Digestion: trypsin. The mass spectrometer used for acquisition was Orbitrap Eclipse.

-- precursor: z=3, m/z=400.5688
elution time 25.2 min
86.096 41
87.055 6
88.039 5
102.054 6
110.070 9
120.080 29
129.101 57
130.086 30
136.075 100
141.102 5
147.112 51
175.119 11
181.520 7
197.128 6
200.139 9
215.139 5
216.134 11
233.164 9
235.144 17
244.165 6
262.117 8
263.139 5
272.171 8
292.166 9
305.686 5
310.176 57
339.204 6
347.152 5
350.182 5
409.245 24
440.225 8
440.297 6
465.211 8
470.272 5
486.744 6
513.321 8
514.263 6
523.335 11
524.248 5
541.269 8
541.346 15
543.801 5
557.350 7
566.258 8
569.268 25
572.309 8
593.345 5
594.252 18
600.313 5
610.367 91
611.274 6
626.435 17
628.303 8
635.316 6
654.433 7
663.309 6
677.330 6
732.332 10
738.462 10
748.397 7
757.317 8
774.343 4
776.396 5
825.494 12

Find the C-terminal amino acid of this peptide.
R (arginine).

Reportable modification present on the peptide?
No, nothing to report.

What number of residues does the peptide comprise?
The peptide is 10 residues long.

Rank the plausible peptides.
IFNSKPLQPR - very strong

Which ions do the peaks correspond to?
- y(1) +R, 175.119
- y(2) +P, 272.171
- y(5) +PLQ, 610.367
- y(5)++, 305.686
- y(6) +K, 738.462
- y(7) +S, 825.494
- y(8)++ +N, 470.272
- y(9)++ +F, 543.801
- y(5)-NH3, 593.345
- a(2), 233.164
- PLQ internal, 339.204
- immonium L/I, 86.096
- immonium N, 87.055
- immonium F, 120.080

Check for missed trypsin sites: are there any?
No site was missed.

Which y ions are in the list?
y1, y2, y5, y6, y7, y8 and y9.

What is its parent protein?
Leucine rich repeat-containing protein (TGME49_294930, A0A125YW80), residues 621 to 630.